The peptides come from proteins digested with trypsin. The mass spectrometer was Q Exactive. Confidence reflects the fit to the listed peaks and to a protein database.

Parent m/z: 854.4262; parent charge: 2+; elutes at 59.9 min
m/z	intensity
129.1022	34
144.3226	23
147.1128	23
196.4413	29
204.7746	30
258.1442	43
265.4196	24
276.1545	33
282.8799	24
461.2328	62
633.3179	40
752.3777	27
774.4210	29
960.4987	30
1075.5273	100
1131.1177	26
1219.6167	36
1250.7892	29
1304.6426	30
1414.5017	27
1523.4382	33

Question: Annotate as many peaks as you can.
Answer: 147.1128 y1 +K; 276.1545 y2 +E; 461.2328 y4 +GQ; 633.3179 y6 +TA; 774.4210 b7; 960.4987 b8 +W; 1075.5273 b9 +D; 1304.6426 b12 +TAG; 129.1022 y1-H2O; 258.1442 y2-H2O

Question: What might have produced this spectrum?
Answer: GAIRYNVWDTAGQEK
Estimated confidence: 99%